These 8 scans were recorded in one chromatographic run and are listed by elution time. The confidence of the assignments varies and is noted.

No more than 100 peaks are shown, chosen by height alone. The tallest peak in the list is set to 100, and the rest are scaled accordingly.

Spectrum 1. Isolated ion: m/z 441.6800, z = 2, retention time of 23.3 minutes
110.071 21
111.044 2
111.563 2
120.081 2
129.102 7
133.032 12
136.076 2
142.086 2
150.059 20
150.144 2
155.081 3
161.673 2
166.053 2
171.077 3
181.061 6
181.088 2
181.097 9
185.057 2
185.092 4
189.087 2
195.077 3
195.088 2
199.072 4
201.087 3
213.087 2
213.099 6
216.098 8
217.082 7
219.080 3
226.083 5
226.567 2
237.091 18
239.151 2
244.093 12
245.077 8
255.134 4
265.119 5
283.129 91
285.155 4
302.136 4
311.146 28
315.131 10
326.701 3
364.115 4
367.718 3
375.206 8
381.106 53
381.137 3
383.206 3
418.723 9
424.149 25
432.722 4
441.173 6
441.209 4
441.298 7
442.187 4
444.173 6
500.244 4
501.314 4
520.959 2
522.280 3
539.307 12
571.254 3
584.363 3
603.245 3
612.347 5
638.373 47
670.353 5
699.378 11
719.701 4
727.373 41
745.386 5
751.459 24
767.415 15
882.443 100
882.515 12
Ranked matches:
1. NEAETTSM [probable]
Mods: none
Protein: Programmed cell death protein 10 (PDCD10, Q9BUL8)
Residues: 10-17
Fragment matches: 150.059 -> y1 +M, 237.091 -> y2 +S, 244.093 -> b2 +NE, 315.131 -> b3 +A, 444.173 -> b4 +E, 219.080 -> y2-H2O, 226.083 -> b2-H2O, 216.098 -> a2

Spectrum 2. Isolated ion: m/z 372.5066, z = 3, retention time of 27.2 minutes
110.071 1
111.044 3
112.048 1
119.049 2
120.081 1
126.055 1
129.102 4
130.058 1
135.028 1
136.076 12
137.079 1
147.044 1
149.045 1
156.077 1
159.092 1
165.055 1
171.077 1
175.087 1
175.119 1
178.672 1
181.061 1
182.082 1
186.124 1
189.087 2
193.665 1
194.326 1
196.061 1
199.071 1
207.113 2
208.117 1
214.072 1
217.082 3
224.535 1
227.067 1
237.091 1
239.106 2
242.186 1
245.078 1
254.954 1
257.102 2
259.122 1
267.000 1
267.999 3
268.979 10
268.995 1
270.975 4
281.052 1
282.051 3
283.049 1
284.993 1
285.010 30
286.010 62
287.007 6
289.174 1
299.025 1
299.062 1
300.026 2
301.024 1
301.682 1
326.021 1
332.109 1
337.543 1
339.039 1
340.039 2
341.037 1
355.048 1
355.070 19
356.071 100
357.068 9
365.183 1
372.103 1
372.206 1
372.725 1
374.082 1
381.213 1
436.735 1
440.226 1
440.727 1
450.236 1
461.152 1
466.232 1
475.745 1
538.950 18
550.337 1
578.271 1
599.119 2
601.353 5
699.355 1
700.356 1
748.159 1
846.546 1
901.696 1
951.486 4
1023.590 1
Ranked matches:
1. DEKNYTKAM[Oxidation] [uncertain]
Fragment matches: 237.091 -> y2 +AM[Oxidation], 365.183 -> y3 +K, 466.232 -> y4 +T, 245.078 -> b2 +DE, 227.067 -> b2-H2O, 217.082 -> a2, 136.076 -> imm. Y, 137.079 -> imm. Y iso1

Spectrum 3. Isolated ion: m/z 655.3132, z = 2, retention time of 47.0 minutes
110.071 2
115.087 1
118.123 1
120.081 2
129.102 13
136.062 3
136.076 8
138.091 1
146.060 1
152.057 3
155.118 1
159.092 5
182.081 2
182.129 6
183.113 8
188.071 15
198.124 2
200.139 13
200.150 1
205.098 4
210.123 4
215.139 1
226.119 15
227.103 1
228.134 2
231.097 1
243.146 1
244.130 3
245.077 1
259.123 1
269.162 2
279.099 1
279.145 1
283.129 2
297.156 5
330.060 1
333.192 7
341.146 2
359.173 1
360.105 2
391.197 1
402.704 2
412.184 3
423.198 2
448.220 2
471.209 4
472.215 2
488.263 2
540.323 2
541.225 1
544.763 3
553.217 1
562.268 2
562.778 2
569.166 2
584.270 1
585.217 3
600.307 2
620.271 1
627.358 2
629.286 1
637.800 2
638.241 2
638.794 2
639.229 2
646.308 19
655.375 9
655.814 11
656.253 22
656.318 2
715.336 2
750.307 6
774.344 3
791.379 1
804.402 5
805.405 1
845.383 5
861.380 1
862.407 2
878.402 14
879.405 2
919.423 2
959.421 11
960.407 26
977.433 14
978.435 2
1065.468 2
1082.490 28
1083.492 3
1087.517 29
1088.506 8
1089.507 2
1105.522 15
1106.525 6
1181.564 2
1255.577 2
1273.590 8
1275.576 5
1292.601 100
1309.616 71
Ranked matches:
1. QVYDREADKW [secure]
Mods: none
Protein: Kelch-like protein 36 (KLHL36, Q8N4N3)
Residues: 566-575
Fragment matches: 205.098 -> y1 +W, 333.192 -> y2 +K, 448.220 -> y3 +D, 804.402 -> y6 +REA, 402.704 -> y6 2+, 919.423 -> y7 +D, 1082.490 -> y8 +Y, 1181.564 -> y9 +V, 228.134 -> b2 +QV, 391.197 -> b3 +Y, 862.407 -> b7, 977.433 -> b8 +D, 1105.522 -> b9 +K, 1065.468 -> y8-NH3, 210.123 -> b2-H2O, 774.344 -> b6-NH3, 845.383 -> b7-NH3, 423.198 -> b7-NH3 2+, 959.421 -> b8-H2O, 960.407 -> b8-NH3, 1087.517 -> b9-H2O, 1088.506 -> b9-NH3, 200.139 -> a2, 646.308 -> precursor-H2O 2+, 1309.616 -> precursor, 472.215 -> DREA internal, 136.076 -> imm. Y, 159.092 -> imm. W, 805.405 -> y6 iso1, 978.435 -> b8 iso1, 1083.492 -> y8 iso1, 1089.507 -> b9-NH3 iso1, 1106.525 -> b9 iso1

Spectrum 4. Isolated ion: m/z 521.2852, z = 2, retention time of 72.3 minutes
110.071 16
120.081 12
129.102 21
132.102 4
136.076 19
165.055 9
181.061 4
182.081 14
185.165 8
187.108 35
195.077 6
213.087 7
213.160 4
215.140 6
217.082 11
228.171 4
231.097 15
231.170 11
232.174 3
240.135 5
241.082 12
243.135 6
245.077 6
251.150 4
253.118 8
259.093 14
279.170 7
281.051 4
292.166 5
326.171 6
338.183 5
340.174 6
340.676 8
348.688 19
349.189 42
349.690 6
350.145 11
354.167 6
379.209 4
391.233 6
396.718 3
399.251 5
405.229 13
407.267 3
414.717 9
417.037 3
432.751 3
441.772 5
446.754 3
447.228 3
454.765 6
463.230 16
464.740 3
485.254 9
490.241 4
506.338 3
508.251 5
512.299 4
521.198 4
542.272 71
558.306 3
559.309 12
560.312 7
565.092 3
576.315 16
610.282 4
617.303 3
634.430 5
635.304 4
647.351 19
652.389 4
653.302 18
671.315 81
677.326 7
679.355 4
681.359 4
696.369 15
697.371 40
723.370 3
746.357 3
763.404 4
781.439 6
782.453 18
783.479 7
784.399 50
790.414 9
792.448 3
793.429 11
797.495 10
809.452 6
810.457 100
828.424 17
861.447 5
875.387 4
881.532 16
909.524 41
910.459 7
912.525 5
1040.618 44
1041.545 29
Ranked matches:
1. DEYKVKFL [probable]
Mods: none
Protein: 45 kDa calcium-binding protein (SDF4, Q9BRK5)
Residues: 160-167
Fragment matches: 132.102 -> y1 +L, 279.170 -> y2 +F, 407.267 -> y3 +K, 506.338 -> y4 +V, 634.430 -> y5 +K, 797.495 -> y6 +Y, 399.251 -> y6 2+, 245.077 -> b2 +DE, 635.304 -> b5 +YKV, 763.404 -> b6 +K, 910.459 -> b7 +F, 454.765 -> y7-H2O 2+, 617.303 -> b5-H2O, 447.228 -> b7-NH3 2+, 217.082 -> a2, 120.081 -> imm. F, 136.076 -> imm. Y
Another precursor seems to contribute: EEIEGFRY, charge 2, m/z 521.75; its peaks: 182.081 -> y1, 259.093 -> b2, 338.183 -> y2, 485.254 -> y3, 542.272 -> y4, 671.315 -> y5, 784.399 -> y6

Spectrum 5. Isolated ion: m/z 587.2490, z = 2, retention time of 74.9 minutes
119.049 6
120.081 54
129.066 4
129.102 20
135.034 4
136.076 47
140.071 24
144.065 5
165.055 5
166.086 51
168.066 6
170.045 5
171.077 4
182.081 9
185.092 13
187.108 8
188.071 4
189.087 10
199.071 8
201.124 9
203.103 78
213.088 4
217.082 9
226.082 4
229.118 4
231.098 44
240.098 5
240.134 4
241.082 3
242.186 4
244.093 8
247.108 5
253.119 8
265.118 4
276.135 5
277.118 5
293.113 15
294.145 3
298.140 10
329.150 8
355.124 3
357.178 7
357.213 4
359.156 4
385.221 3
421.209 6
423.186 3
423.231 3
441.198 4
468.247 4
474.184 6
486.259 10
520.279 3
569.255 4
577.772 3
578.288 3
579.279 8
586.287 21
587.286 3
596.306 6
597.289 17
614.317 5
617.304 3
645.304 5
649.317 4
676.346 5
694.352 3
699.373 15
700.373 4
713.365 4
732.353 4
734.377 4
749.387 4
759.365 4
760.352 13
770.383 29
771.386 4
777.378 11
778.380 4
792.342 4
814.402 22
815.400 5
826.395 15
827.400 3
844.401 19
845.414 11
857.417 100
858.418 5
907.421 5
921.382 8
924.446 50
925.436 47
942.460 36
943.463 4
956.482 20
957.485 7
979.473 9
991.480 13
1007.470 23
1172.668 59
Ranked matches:
1. DIREMM[Oxidation]ESF [probable]
Mods: oxidation on M6
Protein: RNA-binding protein 5 (RBM5, P52756)
Residues: 113-121
Fragment matches: 166.086 -> y1 +F, 253.119 -> y2 +S, 229.118 -> b2 +DI, 385.221 -> b3 +R, 645.304 -> b5 +EM, 792.342 -> b6 +M[Oxidation], 921.382 -> b7 +E, 201.124 -> a2, 120.081 -> imm. F

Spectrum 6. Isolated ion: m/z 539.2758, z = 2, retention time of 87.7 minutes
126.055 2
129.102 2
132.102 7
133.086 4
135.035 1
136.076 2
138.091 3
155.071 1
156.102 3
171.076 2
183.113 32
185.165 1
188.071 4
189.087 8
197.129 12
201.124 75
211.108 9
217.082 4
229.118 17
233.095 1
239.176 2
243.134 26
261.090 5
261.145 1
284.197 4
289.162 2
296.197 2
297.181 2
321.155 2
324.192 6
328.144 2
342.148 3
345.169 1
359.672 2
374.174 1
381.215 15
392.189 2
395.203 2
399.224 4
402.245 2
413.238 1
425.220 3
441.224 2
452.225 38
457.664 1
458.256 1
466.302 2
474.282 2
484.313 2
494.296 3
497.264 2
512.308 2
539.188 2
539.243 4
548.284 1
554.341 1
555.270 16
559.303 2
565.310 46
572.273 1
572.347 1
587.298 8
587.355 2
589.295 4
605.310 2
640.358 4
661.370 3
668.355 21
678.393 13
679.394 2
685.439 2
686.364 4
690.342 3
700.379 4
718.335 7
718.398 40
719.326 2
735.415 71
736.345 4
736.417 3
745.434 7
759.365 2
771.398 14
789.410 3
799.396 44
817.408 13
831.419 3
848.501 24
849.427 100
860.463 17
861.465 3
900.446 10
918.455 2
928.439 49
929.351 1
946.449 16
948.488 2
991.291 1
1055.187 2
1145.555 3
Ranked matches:
1. EVMGRLMEI [secure]
Mods: none
Protein: Stalled ribosome sensor GCN1 (GCN1, Q92616)
Residues: 1196-1204
Fragment matches: 132.102 -> y1 +I, 261.145 -> y2 +E, 392.189 -> y3 +M, 661.370 -> y5 +RL, 718.398 -> y6 +G, 849.427 -> y7 +M, 425.220 -> y7 2+, 229.118 -> b2 +EV, 686.364 -> b6, 817.408 -> b7 +M, 946.449 -> b8 +E, 243.134 -> y2-H2O, 374.174 -> y3-H2O, 700.379 -> y6-H2O, 831.419 -> y7-H2O, 211.108 -> b2-H2O, 342.148 -> b3-H2O, 555.270 -> b5-H2O, 668.355 -> b6-H2O, 799.396 -> b7-H2O, 928.439 -> b8-H2O, 201.124 -> a2, 789.410 -> a7, 918.455 -> a8, 233.095 -> ME-CO internal, 261.090 -> ME internal, 345.169 -> MGR internal, 458.256 -> MGRL internal
Another precursor seems to contribute: EVIGLLGGRY, charge 2, m/z 538.81; its peaks: 395.203 -> y3, 399.224 -> b4, 452.225 -> y4, 512.308 -> b5, 565.310 -> y5, 678.393 -> y6, 735.415 -> y7, 848.501 -> y8

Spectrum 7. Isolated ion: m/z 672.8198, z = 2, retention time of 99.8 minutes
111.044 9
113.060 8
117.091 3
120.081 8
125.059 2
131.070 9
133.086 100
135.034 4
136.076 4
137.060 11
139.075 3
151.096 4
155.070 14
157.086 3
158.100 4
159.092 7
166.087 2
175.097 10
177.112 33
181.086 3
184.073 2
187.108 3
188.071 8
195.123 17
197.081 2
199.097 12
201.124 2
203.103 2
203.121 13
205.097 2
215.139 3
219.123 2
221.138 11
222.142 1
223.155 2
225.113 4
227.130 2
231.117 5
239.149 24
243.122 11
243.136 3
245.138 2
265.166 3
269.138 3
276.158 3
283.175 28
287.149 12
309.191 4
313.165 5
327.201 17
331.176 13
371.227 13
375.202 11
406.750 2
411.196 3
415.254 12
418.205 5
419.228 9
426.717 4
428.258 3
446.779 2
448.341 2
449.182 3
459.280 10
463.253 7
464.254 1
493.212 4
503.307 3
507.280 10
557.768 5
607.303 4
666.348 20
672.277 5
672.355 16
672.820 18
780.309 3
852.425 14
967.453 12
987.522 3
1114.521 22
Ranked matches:
1. MVFDWPARHW [secure]
Mods: none
Protein: HSPB1-associated protein 1 (HSPBAP1, Q96EW2)
Residues: 49-58
Fragment matches: 205.097 -> y1 +W, 666.348 -> y5, 852.425 -> y6 +W, 426.717 -> y6 2+, 967.453 -> y7 +D, 1114.521 -> y8 +F, 557.768 -> y8 2+, 607.303 -> y9 2+ +V, 231.117 -> b2 +MV, 493.212 -> b4 +FD, 418.205 -> y6-NH3 2+, 203.121 -> a2, 672.820 -> precursor 2+, 120.081 -> imm. F, 159.092 -> imm. W

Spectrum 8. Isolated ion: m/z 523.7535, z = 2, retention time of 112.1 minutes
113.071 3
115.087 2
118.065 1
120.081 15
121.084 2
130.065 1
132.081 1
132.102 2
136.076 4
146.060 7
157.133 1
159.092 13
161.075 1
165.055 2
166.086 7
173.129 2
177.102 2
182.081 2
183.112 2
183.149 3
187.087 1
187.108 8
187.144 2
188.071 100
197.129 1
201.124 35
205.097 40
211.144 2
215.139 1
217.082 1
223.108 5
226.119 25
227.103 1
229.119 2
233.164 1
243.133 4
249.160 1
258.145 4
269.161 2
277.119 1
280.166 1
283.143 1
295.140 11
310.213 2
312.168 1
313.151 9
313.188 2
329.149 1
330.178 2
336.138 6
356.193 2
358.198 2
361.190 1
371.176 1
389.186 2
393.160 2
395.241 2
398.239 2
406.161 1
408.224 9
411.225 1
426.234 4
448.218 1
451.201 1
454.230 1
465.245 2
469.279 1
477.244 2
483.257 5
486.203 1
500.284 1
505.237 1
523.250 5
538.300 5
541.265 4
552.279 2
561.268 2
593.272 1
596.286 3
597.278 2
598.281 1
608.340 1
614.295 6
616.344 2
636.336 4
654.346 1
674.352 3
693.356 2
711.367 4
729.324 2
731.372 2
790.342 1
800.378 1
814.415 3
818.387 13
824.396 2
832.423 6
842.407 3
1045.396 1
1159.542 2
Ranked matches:
1. DLPQSIGMW [secure]
Mods: none
Protein: Tudor domain-containing protein 7 (TDRD7, Q8NHU6)
Residues: 775-783
Fragment matches: 205.097 -> y1 +W, 336.138 -> y2 +M, 393.160 -> y3 +G, 593.272 -> y5 +SI, 818.387 -> y7 +PQ, 229.119 -> b2 +DL, 454.230 -> b4 +PQ, 541.265 -> b5 +S, 654.346 -> b6 +I, 711.367 -> b7 +G, 842.407 -> b8 +M, 187.087 -> y1-H2O, 800.378 -> y7-H2O, 636.336 -> b6-H2O, 693.356 -> b7-H2O, 824.396 -> b8-H2O, 201.124 -> a2, 426.234 -> a4, 814.415 -> a8, 258.145 -> SIG internal, 295.140 -> PQS-H2O internal, 313.151 -> PQS internal, 389.186 -> SIGM internal, 483.257 -> PQSIG internal, 614.295 -> PQSIGM internal, 159.092 -> imm. W

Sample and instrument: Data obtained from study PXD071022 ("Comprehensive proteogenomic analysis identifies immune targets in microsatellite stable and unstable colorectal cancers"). The sample was sourced from Homo sapiens. Sample details: material: primary tumor tissue (large intestine); clinical group: colorectal adenocarcinoma; extract: HLA class I peptides (W6/32 immunoprecipitation). The peptides went into the measurement without being digested by a protease. Tandem mass spectra were obtained on Orbitrap Ascend.